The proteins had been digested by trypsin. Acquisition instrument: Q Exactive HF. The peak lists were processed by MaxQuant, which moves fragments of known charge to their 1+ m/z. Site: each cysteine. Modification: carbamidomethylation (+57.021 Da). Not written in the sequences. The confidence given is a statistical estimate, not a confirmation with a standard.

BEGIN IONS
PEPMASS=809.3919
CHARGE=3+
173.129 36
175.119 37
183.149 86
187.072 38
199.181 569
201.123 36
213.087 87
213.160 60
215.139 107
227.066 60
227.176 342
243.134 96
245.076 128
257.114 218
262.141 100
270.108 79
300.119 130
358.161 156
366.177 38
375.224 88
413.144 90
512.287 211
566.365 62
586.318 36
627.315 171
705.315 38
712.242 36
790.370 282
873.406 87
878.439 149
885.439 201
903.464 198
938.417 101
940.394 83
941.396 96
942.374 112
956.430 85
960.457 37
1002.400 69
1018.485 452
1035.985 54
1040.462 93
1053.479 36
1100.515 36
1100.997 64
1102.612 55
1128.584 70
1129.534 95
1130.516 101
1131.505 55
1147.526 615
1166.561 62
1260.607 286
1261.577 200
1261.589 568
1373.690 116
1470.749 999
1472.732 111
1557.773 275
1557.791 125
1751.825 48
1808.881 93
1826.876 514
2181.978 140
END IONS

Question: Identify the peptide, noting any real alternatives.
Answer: ILEDEGPDSPLLEDLYDHIDK, 0.99

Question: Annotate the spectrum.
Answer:
187.07  internal EG
199.18  a2
213.09  internal PD
215.14  internal LE-CO
227.07  internal ED-H2O
227.18  b2
243.13  internal LE
245.08  internal ED
262.14  y2
270.11  internal GPD
300.12  internal PDS
358.16  internal LED
366.18  internal DHI
375.22  y3
512.29  y4
627.32  y5
790.37  y6
885.44  y15++
903.46  y7
938.42  b9-H2O
956.43  b9
1018.49  y8
1035.99  y18++
1053.48  b10
1100.52  y19++
1129.53  y9-H2O
1130.52  y9-NH3
1131.51  b20-H2O++
1147.53  y9
1166.56  b11
1260.61  y10
1373.69  y11
1470.75  y12
1557.77  y13
1751.83  y15-H2O
1808.88  y16-H2O
1826.88  y16
2181.98  y19-H2O

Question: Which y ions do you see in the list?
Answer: y2, y3, y4, y5, y6, y7, y8, y9, y10, y11, y12, y13, y15, y16, y18 and y19.

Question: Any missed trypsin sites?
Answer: None present.